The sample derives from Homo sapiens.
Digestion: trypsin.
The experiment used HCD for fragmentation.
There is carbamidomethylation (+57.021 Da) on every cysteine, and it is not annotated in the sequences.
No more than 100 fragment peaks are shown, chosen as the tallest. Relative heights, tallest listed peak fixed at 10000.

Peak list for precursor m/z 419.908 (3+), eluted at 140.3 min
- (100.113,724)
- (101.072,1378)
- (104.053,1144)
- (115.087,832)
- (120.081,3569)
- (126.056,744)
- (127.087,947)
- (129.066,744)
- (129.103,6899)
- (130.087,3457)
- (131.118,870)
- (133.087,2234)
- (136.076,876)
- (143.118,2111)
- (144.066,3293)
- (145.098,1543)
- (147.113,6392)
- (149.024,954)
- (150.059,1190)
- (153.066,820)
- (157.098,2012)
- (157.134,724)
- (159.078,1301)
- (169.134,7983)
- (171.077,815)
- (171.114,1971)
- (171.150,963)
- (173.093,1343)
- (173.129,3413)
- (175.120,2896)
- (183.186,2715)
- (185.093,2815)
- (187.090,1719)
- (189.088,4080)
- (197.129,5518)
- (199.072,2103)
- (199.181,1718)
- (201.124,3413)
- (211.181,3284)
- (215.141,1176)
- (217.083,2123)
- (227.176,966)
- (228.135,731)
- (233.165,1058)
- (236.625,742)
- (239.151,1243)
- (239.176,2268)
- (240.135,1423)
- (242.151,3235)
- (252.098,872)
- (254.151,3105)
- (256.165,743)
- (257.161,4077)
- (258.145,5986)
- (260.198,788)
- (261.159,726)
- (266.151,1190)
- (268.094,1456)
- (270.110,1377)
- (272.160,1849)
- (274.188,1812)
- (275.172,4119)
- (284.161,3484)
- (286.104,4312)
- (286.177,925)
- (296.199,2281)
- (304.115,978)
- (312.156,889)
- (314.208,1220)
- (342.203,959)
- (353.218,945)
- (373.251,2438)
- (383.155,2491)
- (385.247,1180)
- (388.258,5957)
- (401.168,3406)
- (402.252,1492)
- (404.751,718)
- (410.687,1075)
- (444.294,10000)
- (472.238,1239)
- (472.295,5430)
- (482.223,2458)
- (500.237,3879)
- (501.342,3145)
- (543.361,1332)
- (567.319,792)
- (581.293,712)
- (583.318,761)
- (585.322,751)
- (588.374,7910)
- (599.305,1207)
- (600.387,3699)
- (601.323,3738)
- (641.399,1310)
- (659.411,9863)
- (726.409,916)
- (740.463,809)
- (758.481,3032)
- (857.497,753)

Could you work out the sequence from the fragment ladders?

The uncharged mass of the precursor at m/z 419.908 (3+) is 1256.702 Da.

The y-ion series, read from the C-terminus, with a start of 19.018 (water plus a proton):
y1 147.113: +128.095 = K
y2 275.172: +128.059 = Q
y3 388.258: +113.086 = L/I
y4 501.342: +113.084 = L/I
y5 588.374: +87.032 = S
y6 659.411: +71.037 = A
y7 758.481: +99.070 = V
Beyond the last y ion, up to the whole peptide (MH+): 499.23 = a stretch of undetermined residues

b-ion ladder, read starting at the N-terminus, from a single proton (1.007):
b2 217.083: +216.076 = maybe D + T, or E + S; order not shown
b3 304.115: +87.032 = S
b4 401.168: +97.053 = P
b5 500.237: +99.069 = V
b6 599.305: +99.068 = V

These steps get as far as <216.076>SPVVASLLQK, leaving the gaps open. L = Leu or Ile.

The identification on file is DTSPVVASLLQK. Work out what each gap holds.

DT accounts for the 216.076 gap (calc. 216.075).
Peptide mass: 1256.698 Da (calculated).

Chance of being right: 99%
Marked peaks: {"y(6)": 659.411, "y(5)": 588.374, "y(1)-H2O": 129.103, "y(1)": 147.113, "y(2)-NH3": 258.145, "y(3)": 388.258, "b(3)-H2O": 286.104, "y(2)": 275.172, "a(2)": 189.088, "y(2)-H2O": 257.161, "b(5)": 500.237, "SPV internal": 284.161, "y(1)-NH3": 130.087, "b(4)": 401.168, "y(4)": 501.342, "ASL-H2O internal": 254.151, "y(7)": 758.481, "b(4)-H2O": 383.155, "b(5)-H2O": 482.223, "PVV internal": 296.199, "b(2)": 217.083, "b(2)-H2O": 199.072, "ASL internal": 272.160, "imm(Q)": 101.072, "y(6)-H2O": 641.399, "a(5)": 472.238, "SLL internal": 314.208, "b(6)": 599.305, "SPV-H2O internal": 266.151, "ASLL internal": 385.247, "b(3)": 304.115, "y(5)-NH3++": 286.177, "y(7)-H2O": 740.463, "b(6)-H2O": 581.293}